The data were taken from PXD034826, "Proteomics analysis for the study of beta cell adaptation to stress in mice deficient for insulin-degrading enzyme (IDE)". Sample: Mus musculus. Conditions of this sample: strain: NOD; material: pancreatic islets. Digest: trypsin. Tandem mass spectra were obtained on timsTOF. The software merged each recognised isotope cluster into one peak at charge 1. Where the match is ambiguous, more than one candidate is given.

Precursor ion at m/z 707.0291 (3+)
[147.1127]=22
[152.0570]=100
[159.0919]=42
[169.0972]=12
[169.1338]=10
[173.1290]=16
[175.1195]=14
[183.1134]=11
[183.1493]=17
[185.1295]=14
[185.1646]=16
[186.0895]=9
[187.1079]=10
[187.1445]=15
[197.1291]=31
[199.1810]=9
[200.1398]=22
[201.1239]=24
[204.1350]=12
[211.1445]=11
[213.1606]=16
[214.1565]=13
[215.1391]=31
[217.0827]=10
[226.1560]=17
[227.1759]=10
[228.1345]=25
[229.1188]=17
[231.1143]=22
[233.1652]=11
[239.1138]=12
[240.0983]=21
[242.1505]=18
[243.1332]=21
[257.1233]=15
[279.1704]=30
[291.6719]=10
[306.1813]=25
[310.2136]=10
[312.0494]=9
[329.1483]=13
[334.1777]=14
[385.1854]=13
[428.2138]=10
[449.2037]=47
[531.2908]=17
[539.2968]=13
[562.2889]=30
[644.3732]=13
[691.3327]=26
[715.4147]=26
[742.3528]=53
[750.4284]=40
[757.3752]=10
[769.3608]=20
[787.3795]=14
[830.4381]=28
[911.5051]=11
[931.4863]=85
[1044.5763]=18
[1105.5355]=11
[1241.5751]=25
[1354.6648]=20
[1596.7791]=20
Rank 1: (cam)-LYDIEQQQITDALENIR [0.75]
Peak identities:
175.1195	y1
306.1813	a2
334.1777	b2
385.1854	int(QQQ)
428.2138	int(ALEN)
449.2037	b3
531.2908	y4
562.2889	b4
644.3732	y5
691.3327	b5
715.4147	y6
830.4381	y7
931.4863	y8
1044.5763	y9